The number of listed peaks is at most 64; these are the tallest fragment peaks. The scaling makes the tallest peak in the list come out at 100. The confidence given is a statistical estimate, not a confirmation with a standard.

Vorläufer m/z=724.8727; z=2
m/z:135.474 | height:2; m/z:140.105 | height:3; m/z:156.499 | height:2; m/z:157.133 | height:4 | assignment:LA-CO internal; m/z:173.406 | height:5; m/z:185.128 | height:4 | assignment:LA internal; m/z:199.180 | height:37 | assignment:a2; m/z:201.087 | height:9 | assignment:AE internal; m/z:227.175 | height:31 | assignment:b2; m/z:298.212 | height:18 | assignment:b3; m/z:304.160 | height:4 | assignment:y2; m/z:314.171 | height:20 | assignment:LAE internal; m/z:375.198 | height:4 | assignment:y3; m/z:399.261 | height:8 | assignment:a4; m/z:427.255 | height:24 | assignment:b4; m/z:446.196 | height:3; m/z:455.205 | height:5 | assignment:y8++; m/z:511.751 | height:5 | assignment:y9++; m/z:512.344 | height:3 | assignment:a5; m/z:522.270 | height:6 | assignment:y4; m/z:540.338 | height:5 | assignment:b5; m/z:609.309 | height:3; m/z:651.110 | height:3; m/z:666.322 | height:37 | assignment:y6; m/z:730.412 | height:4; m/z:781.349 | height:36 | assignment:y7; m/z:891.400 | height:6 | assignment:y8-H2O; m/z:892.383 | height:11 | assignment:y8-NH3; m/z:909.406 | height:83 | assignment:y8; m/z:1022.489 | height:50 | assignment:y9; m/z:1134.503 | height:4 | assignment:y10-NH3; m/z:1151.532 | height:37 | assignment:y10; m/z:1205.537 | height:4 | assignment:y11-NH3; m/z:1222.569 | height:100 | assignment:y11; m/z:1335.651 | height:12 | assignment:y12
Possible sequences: {"ILAEIQDGSFARE": "confident"}
Molecular formula: C63H101N17O22 | Calculated mass: 1447.7307 Da | Mass error: +0.1 ppm | Intensity explained: 96% | Protein: Ketol-acid reductoisomerase (NADP(+)) (ilvC, A0A0D8FW30) | Organism: Ferrimicrobium acidiphilum | Termini: one end was not made by the enzyme | Residues whose order the peaks leave open: G8-S9, R12-E13

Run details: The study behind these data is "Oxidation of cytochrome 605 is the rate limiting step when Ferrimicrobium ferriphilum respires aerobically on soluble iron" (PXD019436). Sample from Ferrimicrobium acidiphilum DSM 19497. Sample conditions: strain: DSM 19497; material: cells. Proteins were cut into peptides with trypsin. Instrument and fragmentation method: Orbitrap Fusion, HCD.